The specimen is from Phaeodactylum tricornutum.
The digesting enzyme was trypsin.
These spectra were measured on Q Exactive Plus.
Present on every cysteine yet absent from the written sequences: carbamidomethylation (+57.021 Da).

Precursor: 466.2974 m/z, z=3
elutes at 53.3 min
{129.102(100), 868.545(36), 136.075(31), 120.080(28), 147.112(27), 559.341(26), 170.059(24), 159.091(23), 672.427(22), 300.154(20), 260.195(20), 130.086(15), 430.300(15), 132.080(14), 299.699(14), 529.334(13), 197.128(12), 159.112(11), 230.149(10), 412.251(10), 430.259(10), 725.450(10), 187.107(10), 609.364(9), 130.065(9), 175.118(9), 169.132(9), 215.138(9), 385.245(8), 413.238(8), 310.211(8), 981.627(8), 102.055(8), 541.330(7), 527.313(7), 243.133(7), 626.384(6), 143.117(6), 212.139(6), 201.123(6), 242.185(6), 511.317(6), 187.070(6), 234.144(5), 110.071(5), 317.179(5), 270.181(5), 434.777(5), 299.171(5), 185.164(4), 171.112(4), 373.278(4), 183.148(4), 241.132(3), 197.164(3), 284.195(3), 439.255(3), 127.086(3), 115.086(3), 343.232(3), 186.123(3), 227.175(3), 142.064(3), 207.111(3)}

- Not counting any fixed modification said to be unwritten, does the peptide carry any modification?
  None to report.

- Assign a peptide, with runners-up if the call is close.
  VSTKLPVIEGLLK
ID confidence: 99%

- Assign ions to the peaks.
  - y1, 147.112
- y2, 260.195
- y3, 373.278
- y4, 430.300
- y5, 559.341
- y6, 672.427
- y8, 868.545
- y8 2+, 434.777
- y9, 981.627
- b2, 187.107
- b5, 529.334
- b6, 626.384
- b7, 725.450
- y1-H2O, 129.102
- y1-NH3, 130.086
- y2-H2O, 242.185
- y5-H2O, 541.330
- b5-H2O, 511.317
- b6-NH3, 609.364
- a2, 159.112
- int. GLL, 284.195
- int. STK-H2O, 299.171
- int. IEG, 300.154
- int. LPV, 310.211
- int. STK, 317.179
- int. TKL, 343.232
- int. IEGL, 413.238
- int. PVIE, 439.255
- immonium E, 102.055

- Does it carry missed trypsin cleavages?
  After K4; 1 in total.

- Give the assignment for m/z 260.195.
  You are looking at y2 at m/z 260.195, which corresponds to the last 2 residues (LK), charge 1+.